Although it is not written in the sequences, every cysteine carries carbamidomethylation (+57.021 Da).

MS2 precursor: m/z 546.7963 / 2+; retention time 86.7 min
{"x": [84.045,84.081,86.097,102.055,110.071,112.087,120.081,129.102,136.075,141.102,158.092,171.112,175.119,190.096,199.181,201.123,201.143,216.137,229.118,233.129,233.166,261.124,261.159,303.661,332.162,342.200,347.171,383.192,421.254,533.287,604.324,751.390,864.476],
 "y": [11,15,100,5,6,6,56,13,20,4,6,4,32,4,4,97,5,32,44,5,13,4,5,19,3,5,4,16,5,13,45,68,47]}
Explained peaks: 175.12 -> y1, 533.29 -> y4, 604.32 -> y5, 751.39 -> y6, 864.48 -> y7, 229.12 -> b2, 342.20 -> b3, 158.09 -> y1-17, 201.12 -> a2, 233.17 -> LF-28 internal, 261.16 -> LF internal, 347.17 -> FAQ internal, 84.05 -> Q-17 immonium, 86.10 -> L/I immonium, 112.09 -> R-17 immonium, 120.08 -> F immonium
Peptide call: DILFAQMVR, almost certain
Modifications: none
Explained intensity: 77%
Measured neutral mass: 1091.578 Da
Order not shown by the fragments: D1-I2, Q6-V8

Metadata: The sample was obtained from Streptococcus mutans serotype C. Conditions of this sample: material: cytoplasmic membrane; medium: Terleckyj defined medium; genotype: wild type. The proteins underwent trypsin digestion. MS used: Q Exactive HF.